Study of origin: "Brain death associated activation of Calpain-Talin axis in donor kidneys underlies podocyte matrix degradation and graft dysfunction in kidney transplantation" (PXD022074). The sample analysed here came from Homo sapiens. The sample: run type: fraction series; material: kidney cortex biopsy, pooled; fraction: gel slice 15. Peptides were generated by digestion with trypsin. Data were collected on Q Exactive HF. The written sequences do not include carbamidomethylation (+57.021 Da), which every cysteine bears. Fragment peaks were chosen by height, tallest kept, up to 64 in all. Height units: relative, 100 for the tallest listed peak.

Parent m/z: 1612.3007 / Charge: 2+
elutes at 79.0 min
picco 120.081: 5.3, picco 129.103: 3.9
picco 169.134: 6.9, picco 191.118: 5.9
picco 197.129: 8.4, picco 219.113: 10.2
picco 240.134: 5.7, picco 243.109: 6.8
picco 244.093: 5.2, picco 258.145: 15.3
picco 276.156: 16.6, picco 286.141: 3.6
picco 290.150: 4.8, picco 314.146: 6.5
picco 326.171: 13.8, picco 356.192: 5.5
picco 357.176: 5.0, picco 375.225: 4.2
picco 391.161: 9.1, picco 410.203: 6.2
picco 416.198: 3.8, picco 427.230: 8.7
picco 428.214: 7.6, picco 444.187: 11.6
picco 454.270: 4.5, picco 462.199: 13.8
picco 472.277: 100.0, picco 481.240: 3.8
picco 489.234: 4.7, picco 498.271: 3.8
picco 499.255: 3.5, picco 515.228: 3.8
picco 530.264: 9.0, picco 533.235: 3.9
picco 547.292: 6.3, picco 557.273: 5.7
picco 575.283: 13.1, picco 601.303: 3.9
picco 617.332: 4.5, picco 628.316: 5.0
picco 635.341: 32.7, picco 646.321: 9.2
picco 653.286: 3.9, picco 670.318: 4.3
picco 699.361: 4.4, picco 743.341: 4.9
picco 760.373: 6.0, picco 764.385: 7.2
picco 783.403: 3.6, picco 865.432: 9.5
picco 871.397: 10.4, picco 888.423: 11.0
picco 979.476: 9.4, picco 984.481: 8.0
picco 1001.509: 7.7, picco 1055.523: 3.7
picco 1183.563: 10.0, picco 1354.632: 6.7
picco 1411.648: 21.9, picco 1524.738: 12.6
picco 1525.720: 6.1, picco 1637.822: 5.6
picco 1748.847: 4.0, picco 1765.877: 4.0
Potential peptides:
#1 AFAGDIANQLATDAVQILGGNGFNTEYPVEK (prob. 99%)
PTMs: none
Mass error: +1.1 ppm
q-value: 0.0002
Organism: Homo sapiens
Measured neutral mass: 3222.587 Da
Labelled peaks:
276.156 y2+
375.225 y3+
472.277 y4+
635.341 y5+
764.385 y6+
865.432 y7+
979.476 y8+
1183.563 y10+
1354.632 y12+
1411.648 y13+
1524.738 y14+
1637.822 y15+
1765.877 y16+
219.113 b2+
290.150 b3+
462.199 b5+
575.283 b6+
646.321 b7+
888.423 b9+
1001.509 b10+
129.103 y1-H2O+
258.145 y2-H2O+
454.270 y4-H2O+
617.332 y5-H2O+
1748.847 y16-NH3+
444.187 b5-H2O+
557.273 b6-H2O+
628.316 b7-H2O+
743.341 b8-NH3+
871.397 b9-NH3+
984.481 b10-NH3+
1055.523 b11-NH3+
191.118 a2+
547.292 a6+
169.134 PV-CO internal
197.129 PV internal
243.109 NQ internal
244.093 AGD internal
286.141 GDI internal
314.146 ANQ internal
326.171 PVE internal
356.192 NQL internal
357.176 AGDI internal
391.161 FAGD internal
427.230 IANQ internal
489.234 EYPV internal
120.081 imm(F)